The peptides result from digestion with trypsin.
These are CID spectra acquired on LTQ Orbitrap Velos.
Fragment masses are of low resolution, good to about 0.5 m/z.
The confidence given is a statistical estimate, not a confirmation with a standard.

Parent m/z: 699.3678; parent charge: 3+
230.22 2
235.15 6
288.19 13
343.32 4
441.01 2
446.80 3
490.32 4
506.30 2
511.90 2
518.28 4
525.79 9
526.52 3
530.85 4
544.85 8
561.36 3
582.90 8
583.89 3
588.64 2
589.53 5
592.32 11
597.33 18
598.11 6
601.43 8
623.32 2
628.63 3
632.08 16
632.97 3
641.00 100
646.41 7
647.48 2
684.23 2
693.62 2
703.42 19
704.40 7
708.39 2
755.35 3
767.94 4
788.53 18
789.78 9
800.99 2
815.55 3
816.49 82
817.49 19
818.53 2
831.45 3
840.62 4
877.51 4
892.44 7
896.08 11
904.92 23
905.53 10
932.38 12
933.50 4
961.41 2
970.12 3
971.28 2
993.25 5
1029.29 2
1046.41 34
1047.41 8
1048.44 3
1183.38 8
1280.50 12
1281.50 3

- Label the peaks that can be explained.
  288.19 [y2], 343.32 [b1], 490.32 [b2], 518.28 [y4], 525.79 [b8(2+)], 561.36 [a3], 582.90 [b9(2+)], 592.32 [y9(2+)], 632.08 [y10-H2O(2+) or y10-NH3(2+)], 641.00 [y10(2+)], 646.41 [b4], 647.48 [b4+i], 703.42 [b5], 788.53 [a6], 816.49 [b6], 817.49 [b6+i], 840.62 [b13(2+)], 877.51 [y15(2+)], 896.08 [b14-H2O(2+)], 904.92 [b14(2+)], 932.38 [y7], 933.50 [y7+i], 961.41 [b15(2+)], 1046.41 [y8], 1047.41 [y8+i], 1280.50 [y10], 1281.50 [y10+i]

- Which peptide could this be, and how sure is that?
  (+229.16)-IFVGGIPHNC(+125.05)GETELR
Posterior probability: 99%
Competing matches: none

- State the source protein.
  DAZ-associated protein 1 (Dazap1, Q9JII5), residues 115 to 130.